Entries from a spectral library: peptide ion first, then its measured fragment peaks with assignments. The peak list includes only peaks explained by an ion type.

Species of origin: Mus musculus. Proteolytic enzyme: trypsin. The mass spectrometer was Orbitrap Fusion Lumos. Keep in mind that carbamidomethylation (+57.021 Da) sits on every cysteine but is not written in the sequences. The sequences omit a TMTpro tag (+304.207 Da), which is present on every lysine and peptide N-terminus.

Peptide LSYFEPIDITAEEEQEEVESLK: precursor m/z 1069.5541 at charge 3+
120.080,24 "immonium F" | 136.075,20 "immonium Y" | 183.149,11 "int. PI-CO" | 211.144,7 "int. PI"
240.097,10 "int. EQ-H2O" | 241.081,16 "int. EE-H2O" | 258.108,6 "int. EQ" | 259.092,12 "int. EE"
305.214,25 "intact tag" | 326.170,34 "int. PID" | 418.297,25 "b_1+" | 451.319,68 "y_1+"
505.330,13 "b_2+" | 564.402,10 "y_2+" | 651.435,18 "y_3+" | 668.392,18 "b_3+"
780.476,18 "y_4+" | 815.460,33 "b_4+" | 879.547,8 "y_5+" | 944.503,100 "b_5+"
1154.641,11 "b_7+" | 1269.666,22 "b_8+"
How sure: 0.99

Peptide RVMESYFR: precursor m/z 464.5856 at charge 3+
120.081,44 "immonium F" | 136.076,100 "immonium Y" | 158.092,14 "y_1-NH3+" | 175.119,43 "y_1+"
305.161,18 "y_2-NH3+" | 305.214,39 "intact tag" | 543.357,20 "b_2-NH3+" | 683.314,10 "y_5-H2O+"
701.325,28 "y_5+" | 820.467,10 "b_4+" | 832.365,39 "y_6+" | 879.504,11 "a_5+"
907.498,21 "b_5+" | 931.433,45 "y_7+" | 1391.741,31 "precursor+"
How sure: 0.99

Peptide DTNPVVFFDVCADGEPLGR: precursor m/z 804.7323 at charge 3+
120.080,15 "immonium F" | 175.118,8 "y_1+" | 305.213,7 "intact tag" | 410.170,5 "int. FFD"
420.240,7 "b_1+" | 425.250,9 "y_4-NH3+" | 442.276,28 "y_4+" | 521.288,6 "b_2+"
607.336,5 "a_3+" | 628.340,29 "y_6+" | 635.331,100 "b_3+" | 732.383,18 "b_4+"
743.366,6 "y_7+" | 814.406,7 "y_8+" | 831.452,27 "b_5+" | 930.519,11 "b_6+"
974.434,15 "y_9+" | 1073.503,9 "y_10+" | 1188.528,9 "y_11+" | 1335.597,6 "y_12+"
1482.662,7 "y_13+"
How sure: 0.99

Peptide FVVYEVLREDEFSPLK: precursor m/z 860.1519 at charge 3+
120.080,34 "immonium F" | 136.075,35 "immonium Y" | 293.112,12 "int. YE" | 305.214,64 "intact tag"
424.287,31 "a_1+" | 451.319,100 "y_1+" | 452.282,74 "b_1+" | 551.350,48 "b_2+"
564.403,11 "y_2+" | 650.418,52 "b_3+" | 661.456,46 "y_3+" | 748.487,18 "y_4+"
813.482,11 "b_4+" | 942.523,37 "b_5+" | 1041.589,16 "b_6+" | 1554.845,42 "b_10+"
1917.991,12 "b_13+" | 2578.436,60 "precursor+"
How sure: 0.99

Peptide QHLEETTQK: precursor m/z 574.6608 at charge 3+
110.071,40 "immonium H" | 215.139,4 "int. LE-CO" | 223.155,3 "int. HL-CO" | 243.134,5 "int. LE"
251.150,5 "int. HL" | 305.214,15 "intact tag" | 405.278,11 "a_1+" | 433.272,86 "b_1+"
451.319,29 "y_1+" | 512.772,2 "b_6-H2O++" | 542.336,42 "a_2+" | 561.367,2 "y_2-H2O+"
562.351,9 "y_2-NH3+" | 570.331,100 "b_2+" | 579.377,10 "y_2+" | 655.420,9 "a_3+"
680.425,9 "y_3+" | 683.415,16 "b_3+" | 781.473,4 "y_4+" | 812.457,23 "b_4+"
910.515,2 "y_5+" | 941.500,10 "b_5+"
How sure: 0.99